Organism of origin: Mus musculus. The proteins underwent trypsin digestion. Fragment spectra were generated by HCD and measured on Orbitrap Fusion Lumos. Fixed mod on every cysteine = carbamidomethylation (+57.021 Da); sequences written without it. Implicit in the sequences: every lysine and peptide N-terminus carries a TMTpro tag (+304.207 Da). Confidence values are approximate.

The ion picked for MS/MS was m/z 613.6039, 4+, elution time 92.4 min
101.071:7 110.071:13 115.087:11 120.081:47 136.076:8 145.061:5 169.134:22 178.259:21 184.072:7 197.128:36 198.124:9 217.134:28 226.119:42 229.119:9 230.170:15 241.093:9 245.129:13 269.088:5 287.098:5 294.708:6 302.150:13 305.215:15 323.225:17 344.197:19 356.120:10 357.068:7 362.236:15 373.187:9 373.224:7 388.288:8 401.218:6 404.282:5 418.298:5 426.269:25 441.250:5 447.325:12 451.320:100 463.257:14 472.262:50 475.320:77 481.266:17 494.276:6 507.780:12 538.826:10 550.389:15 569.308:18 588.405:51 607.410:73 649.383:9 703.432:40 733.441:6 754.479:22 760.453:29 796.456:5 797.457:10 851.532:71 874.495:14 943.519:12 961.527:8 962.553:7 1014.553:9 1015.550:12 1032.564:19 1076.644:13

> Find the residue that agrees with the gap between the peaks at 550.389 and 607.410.
The spacing of 57.021 matches glycine (G), whose residue mass is 57.021.

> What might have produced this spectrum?
GILDGNSAPVFPQPFGVK
Certainty: high, 99%
Other candidates: none in contention

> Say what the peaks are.
y1 +K	451.320
y2 +V	550.389
y3 +G	607.410
y4 +F	754.479
y5 +P	851.532
y5++	426.269
y7 +PQ	1076.644
y7++	538.826
b1 +G	362.236
b2 +I	475.320
b3 +L	588.405
b4 +D	703.432
b5 +G	760.453
b6 +N	874.495
b7 +S	961.527
b8 +A	1032.564
b7-H2O	943.519
b8-H2O	1014.553
a2	447.325
internal PV-CO	169.134
internal PV	197.128
internal PQ-CO	198.124
internal FP-CO	217.134
internal PQ	226.119
internal LD	229.119
internal FP	245.129
internal DGN	287.098
internal PFG	302.150
internal PVF	344.197
internal FPQ	373.187
internal PFGV	401.218
internal PVFP	441.250
internal PVFPQ	569.308
imm(Q)	101.071
imm(F)	120.081
cleaved tag	305.215

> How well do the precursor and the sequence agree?
Against the calculated m/z of 613.6027, the error is +1.9 ppm.

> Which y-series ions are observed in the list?
y1, y2, y3, y4, y5 and y7.

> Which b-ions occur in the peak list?
b1, b2, b3, b4, b5, b6, b7 and b8.

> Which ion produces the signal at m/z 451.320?
Assignment for m/z 451.320: y1, i.e. the last residue (K), charge 1+.